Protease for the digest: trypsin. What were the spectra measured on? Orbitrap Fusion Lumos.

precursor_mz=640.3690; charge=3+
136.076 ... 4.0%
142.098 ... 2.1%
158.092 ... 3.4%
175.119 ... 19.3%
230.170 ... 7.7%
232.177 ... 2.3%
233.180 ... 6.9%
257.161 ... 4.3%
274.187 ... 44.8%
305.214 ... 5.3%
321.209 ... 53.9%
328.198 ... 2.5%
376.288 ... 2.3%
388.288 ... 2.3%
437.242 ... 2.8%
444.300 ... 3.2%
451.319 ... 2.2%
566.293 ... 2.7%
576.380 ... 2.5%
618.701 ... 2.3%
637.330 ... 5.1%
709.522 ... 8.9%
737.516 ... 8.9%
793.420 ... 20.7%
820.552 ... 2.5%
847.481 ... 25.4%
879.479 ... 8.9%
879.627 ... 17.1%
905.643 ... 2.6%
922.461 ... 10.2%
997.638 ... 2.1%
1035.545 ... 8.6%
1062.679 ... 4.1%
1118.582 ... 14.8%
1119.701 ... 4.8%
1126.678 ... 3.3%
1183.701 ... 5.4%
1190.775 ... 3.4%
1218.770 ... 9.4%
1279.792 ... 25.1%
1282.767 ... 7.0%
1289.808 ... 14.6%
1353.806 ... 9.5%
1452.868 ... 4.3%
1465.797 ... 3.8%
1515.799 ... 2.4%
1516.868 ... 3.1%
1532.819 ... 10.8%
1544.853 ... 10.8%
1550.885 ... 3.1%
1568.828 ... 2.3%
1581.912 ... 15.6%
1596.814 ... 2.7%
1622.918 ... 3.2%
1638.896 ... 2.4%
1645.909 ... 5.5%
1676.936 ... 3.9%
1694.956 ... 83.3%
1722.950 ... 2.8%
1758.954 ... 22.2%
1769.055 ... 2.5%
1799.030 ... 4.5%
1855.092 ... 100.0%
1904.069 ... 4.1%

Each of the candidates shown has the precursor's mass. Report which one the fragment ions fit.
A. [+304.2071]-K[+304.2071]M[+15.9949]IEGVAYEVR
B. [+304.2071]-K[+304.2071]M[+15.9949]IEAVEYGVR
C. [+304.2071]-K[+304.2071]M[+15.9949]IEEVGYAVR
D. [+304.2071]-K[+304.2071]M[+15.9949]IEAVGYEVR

Answer: A

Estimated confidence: 99%
Identified fragments: 175.119 [y1]; 274.187 [y2]; 566.293 [y4]; 637.330 [y5]; 793.420 [y7]; 922.461 [y8]; 1035.545 [y9]; 737.516 [b1]; 997.638 [b3]; 1126.678 [b4]; 1183.701 [b5]; 1282.767 [b6]; 1353.806 [b7]; 1516.868 [b8]; 1645.909 [b9]; 158.092 [y1-NH3]; 257.161 [y2-NH3]; 1118.582 [y10-CH4SO]; 820.552 [b2-CH4SO]; 1062.679 [b4-CH4SO]; 1119.701 [b5-CH4SO]; 1218.770 [b6-CH4SO]; 1289.808 [b7-CH4SO]; 1452.868 [b8-CH4SO]; 1581.912 [b9-CH4SO]; 709.522 [a1]; 136.076 [Y immonium]; 305.214 [intact tag]